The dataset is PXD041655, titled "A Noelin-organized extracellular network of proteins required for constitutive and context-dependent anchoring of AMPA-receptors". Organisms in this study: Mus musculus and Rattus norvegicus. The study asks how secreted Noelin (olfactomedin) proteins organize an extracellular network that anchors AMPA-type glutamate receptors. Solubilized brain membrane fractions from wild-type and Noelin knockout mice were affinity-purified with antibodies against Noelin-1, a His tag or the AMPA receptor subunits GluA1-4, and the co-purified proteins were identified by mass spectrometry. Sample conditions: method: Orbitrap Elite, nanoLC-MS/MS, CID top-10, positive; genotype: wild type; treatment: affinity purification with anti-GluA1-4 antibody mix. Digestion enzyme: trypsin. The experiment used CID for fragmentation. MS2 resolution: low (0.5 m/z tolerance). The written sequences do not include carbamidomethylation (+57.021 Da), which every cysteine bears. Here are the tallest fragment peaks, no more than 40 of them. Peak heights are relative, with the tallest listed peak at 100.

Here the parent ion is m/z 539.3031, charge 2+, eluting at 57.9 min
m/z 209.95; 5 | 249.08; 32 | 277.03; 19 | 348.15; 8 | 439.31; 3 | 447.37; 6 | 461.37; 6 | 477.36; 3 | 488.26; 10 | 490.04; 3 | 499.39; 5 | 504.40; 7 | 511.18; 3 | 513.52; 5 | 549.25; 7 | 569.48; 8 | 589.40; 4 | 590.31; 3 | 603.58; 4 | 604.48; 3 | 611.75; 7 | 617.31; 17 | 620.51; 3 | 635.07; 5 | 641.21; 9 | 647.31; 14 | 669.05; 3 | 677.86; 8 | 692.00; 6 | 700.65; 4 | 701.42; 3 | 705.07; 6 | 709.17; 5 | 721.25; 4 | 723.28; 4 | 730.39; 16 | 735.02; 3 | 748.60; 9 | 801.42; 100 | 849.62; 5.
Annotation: 488.26: y(4) | 617.31: y(5) | 730.39: y(6) | 801.42: y(7) | 277.03: b(2) | 348.15: b(3) | 461.37: b(4) | 590.31: b(5) | 721.25: b(6) | 249.08: a(2)
Leading candidate: YIALEMPLK (prob. 99%)
Modifications: none; Elemental formula: C51H84N10O13S; Theoretical neutral mass: 1076.5940 Da; Intensity explained: 57%; Backbone bonds with an ion: 5 of 8; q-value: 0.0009; Order not shown by the fragments: Y1-I2, P7-K9